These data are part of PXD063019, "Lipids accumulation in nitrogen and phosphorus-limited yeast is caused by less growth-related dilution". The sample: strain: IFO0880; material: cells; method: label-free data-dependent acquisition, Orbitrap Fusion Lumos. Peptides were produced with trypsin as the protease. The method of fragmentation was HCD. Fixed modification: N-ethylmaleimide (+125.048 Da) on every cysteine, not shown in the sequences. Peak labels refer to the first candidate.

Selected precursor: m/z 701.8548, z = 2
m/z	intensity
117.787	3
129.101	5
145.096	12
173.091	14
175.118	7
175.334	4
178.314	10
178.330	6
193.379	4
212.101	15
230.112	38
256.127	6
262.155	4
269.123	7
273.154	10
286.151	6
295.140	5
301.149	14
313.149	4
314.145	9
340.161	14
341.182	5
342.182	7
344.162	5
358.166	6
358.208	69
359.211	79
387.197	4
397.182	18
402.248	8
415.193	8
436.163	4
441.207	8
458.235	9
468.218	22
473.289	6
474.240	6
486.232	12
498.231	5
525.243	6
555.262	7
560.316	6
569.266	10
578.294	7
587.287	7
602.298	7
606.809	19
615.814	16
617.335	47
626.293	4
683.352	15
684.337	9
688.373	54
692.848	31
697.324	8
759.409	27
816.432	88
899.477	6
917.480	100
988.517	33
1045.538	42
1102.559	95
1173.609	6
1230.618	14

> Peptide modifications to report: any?
No, there is none to report.

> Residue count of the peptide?
18 amino acid residues.

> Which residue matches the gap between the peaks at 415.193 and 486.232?
For a gap of 71.039, the match is alanine (A), with residue mass 71.037.

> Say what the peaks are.
175.12 is y1 | 402.25 is y4 | 473.29 is y5 | 560.32 is y6 | 617.34 is y7 | 688.37 is y8 | 759.41 is y9 | 816.43 is y10 | 917.48 is y11 | 988.52 is y12 | 1045.54 is y13 | 1102.56 is y14 | 1173.61 is y15 | 1230.62 is y16 | 615.81 is y16++ | 173.09 is b2 | 230.11 is b3 | 301.15 is b4 | 358.17 is b5 | 415.19 is b6 | 486.23 is b7 | 587.29 is b8 | 899.48 is y11-H2O | 578.29 is y15-H2O++ | 606.81 is y16-H2O++ | 212.10 is b3-H2O | 340.16 is b5-H2O | 397.18 is b6-H2O | 468.22 is b7-H2O | 569.27 is b8-H2O | 626.29 is b9-H2O | 697.32 is b10-H2O | 145.10 is a2 | 273.15 is a4 | 387.20 is a6 | 458.24 is a7 | 692.85 is precursor-H2O++

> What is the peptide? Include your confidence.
{"TAGAGGATGAAGSAGGLR": 0.99}

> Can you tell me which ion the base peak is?
The peak at m/z 917.480 is the ion y11, which here means the last 11 residues (TGAAGSAGGLR), charge 1+.

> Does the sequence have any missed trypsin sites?
There are none.

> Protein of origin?
Cytoplasmic dynein light intermediate chain 1 (Rt10032_c19g6194, A0A511KP77, Rhodotorula toruloides), residues 1079 to 1096; number of other genes with the same peptide: 2.